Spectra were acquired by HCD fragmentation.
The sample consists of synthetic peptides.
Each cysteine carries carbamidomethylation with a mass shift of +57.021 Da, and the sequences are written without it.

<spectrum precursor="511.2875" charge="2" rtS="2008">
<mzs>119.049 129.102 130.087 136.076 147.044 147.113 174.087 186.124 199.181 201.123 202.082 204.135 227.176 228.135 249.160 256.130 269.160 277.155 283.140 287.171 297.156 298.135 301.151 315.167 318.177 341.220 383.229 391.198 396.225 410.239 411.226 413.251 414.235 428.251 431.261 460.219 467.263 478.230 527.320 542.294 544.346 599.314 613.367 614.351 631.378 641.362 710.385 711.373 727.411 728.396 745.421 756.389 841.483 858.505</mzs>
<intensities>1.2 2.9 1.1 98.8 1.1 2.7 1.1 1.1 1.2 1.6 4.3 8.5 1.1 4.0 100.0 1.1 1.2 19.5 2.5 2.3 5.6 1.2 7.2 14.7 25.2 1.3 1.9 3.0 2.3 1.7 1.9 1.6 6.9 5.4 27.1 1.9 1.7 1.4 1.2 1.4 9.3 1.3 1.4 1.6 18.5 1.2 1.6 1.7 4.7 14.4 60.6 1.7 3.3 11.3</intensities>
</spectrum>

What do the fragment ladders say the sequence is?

Neutral mass 1020.560 Da (precursor m/z 511.2875, 2+).

Starting from water plus a proton (19.018), the y series reads from the C-terminus:
y1 147.113: +128.095 = K
y2 204.135: +57.022 = G
y3 318.177: +114.042 = N
y4 431.261: +113.084 = L/I
y5 544.346: +113.085 = L/I
y6 631.378: +87.032 = S
y7 745.421: +114.043 = N
y8 858.505: +113.084 = L/I
From the last y ion to the intact peptide (MH+): 163.06 = Y

The b-ion series, read from the N-terminus, with a start of 1.007 (one proton):
b2 277.155: +276.148 = a mass that would fit L/I + Y
b3 391.198: +114.043 = N
b4 478.230: +87.032 = S

So the match is YLNSILNGK, and its mass works out to 1020.560 Da. Caveat: nothing in these steps tells L from I.

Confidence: 0.99
Identified fragments: 249.160 (a2), 136.076 (Y immonium), 745.421 (y7), 431.261 (y4), 318.177 (y3), 277.155 (b2), 631.378 (y6), 315.167 (internal-LNS), 728.396 (y7-NH3), 858.505 (y8), 544.346 (y5), 204.135 (y2), 301.151 (y3-NH3), 414.235 (y4-NH3), 297.156 (internal-LNS-H2O), 428.251 (internal-LNSI), 727.411 (y7-H2O), 202.082 (internal-NS), 228.135 (internal-LN), 841.483 (y8-NH3), 391.198 (b3), 129.102 (y1-H2O), 147.113 (y1), 460.219 (b4-H2O), 413.251 (y4-H2O), 201.123 (internal-SI), 614.351 (y6-NH3), 613.367 (y6-H2O), 478.230 (b4), 341.220 (internal-ILN), 199.181 (internal-IL-CO), 527.320 (y5-NH3), 186.124 (y2-H2O), 130.087 (y1-NH3), 174.087 (internal-NS-CO), 227.176 (internal-IL)